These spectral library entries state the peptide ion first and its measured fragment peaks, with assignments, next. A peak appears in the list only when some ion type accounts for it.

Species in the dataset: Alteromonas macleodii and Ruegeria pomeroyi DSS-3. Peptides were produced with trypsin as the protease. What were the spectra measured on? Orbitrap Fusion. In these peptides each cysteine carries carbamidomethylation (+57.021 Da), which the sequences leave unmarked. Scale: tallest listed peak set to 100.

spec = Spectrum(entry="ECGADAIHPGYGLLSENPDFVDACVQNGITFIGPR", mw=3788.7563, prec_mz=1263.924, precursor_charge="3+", masses=[2005.994, 1784.770, 1767.778, 1766.796, 1670.742, 1652.750, 1646.828, 1547.767, 1530.726, 1523.689, 1454.687, 1436.652, 1432.737, 1361.701, 1341.585, 1323.590, 1201.672, 1102.601, 1085.580, 1072.477, 974.538, 957.518, 860.496, 854.342, 836.336, 826.352, 803.477, 690.392, 601.331, 589.347, 586.195, 574.250, 515.156, 459.227, 442.273, 360.155, 329.193, 329.092, 272.171, 272.070, 213.087, 212.103, 175.118], heights=[8, 37, 23, 17, 7, 14, 23, 96, 15, 8, 22, 15, 52, 62, 15, 8, 57, 93, 22, 7, 56, 7, 48, 28, 16, 7, 7, 59, 7, 26, 7, 32, 18, 7, 25, 36, 100, 16, 15, 6, 39, 7, 8], ion=["y18", "b17", "b17-NH3", "b17-H2O", "b16", "b16-H2O", "y15", "y14", "y14-NH3", "b15-H2O", "b14", "b14-H2O", "y13", "y12", "b13", "b13-H2O", "y11", "y10", "y10-NH3", "b20++", "y9", "y9-NH3", "y8", "b8", "b8-H2O", "a8", "y7", "y6", "y11++", "y5", "b6-H2O", "internal PDFVD", "b5-H2O", "internal PDFV", "y4", "internal PDF", "y3", "b3-H2O", "y2", "b2-H2O", "internal PD", "internal NP", "y1"])
Match confidence: 99%

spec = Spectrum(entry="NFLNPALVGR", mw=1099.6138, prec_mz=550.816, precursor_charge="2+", masses=[839.508, 726.424, 709.404, 612.382, 595.354, 542.305, 515.331, 444.292, 396.226, 375.202, 358.173, 357.191, 331.207, 314.178, 306.694, 282.180, 262.118, 261.159, 245.092, 234.123, 233.164, 232.140, 228.134, 212.103, 185.128, 175.119, 169.097, 158.092, 157.133], heights=[52, 61, 6, 100, 4, 10, 8, 10, 6, 28, 5, 10, 6, 5, 11, 8, 37, 6, 4, 79, 9, 13, 4, 4, 18, 23, 7, 7, 22], ion=["y8", "y7", "y7-NH3", "y6", "y6-NH3", "precursor-NH3++", "y5", "y4", "internal LNPA", "b3", "b3-NH3", "b3-H2O", "y3", "y3-NH3", "y6++", "internal PAL", "b2", "internal FL", "b2-NH3", "a2", "internal FL-CO", "y2", "internal LN", "internal NP", "internal AL", "y1", "internal PA", "y1-NH3", "internal AL-CO"])
Match confidence: 99%

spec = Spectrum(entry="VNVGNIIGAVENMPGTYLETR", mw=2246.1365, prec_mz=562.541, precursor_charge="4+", masses=[1310.597, 1181.565, 1067.523, 936.478, 918.468, 839.424, 838.475, 782.404, 750.416, 681.356, 597.336, 580.309, 569.342, 518.294, 484.251, 468.743, 467.224, 459.738, 405.210, 385.183, 384.224, 343.161, 313.187, 276.167, 271.140, 256.129, 246.091, 244.093, 238.119, 229.118, 228.135, 226.082, 214.119, 201.123, 200.140, 197.092, 186.124, 175.119, 172.072, 171.112, 155.082], heights=[5, 8, 8, 100, 24, 25, 4, 10, 4, 21, 33, 22, 7, 22, 15, 19, 10, 13, 17, 7, 10, 15, 6, 31, 11, 7, 4, 16, 7, 10, 14, 13, 26, 4, 4, 3, 5, 10, 4, 6, 9], ion=["y11", "y10", "y9", "y8", "y8-H2O", "y7", "b9", "y6", "b8-NH3", "y5", "b6", "b6-NH3", "a6", "y4", "b5", "y8++", "b5-NH3", "y8-H2O++", "y3", "internal NVGN", "internal VGNI", "internal VEN", "b3", "y2", "internal NVG", "internal PGT", "internal NM", "internal EN", "internal PGT-H2O", "internal VE", "internal NI", "internal EN-H2O", "b2", "internal VE-CO", "internal NI-CO", "b2-NH3", "a2", "y1", "internal GN", "internal IG", "internal PG"])
Match confidence: 99%

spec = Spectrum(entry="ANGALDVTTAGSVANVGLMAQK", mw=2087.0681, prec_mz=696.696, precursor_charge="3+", masses=[1174.620, 1117.611, 1040.499, 931.502, 914.467, 860.463, 843.439, 825.409, 746.424, 647.354, 641.325, 624.294, 623.310, 590.334, 542.256, 477.248, 410.199, 373.190, 346.208, 314.144, 302.152, 297.119, 296.133, 285.156, 275.171, 258.144, 257.160, 243.109, 214.119, 200.103, 186.122, 186.087, 173.091, 171.113, 169.061], heights=[15, 8, 15, 51, 14, 40, 12, 11, 21, 100, 13, 10, 7, 15, 7, 31, 8, 9, 36, 13, 12, 24, 8, 9, 15, 20, 11, 31, 8, 7, 8, 36, 8, 11, 12], ion=["y12", "y11", "b12-H2O", "y9", "b10", "y8", "y8-NH3", "b9-H2O", "y7", "y6", "b7", "b7-NH3", "b7-H2O", "y5", "b6", "y4", "b5-NH3", "internal GLMA", "y3", "b4", "internal GLM", "b4-NH3", "b4-H2O", "internal VAN", "y2", "y2-NH3", "y2-H2O", "b3", "internal NV", "internal AQ", "internal NV-CO", "b2", "internal TA", "internal VA", "b2-NH3"])
Match confidence: 99%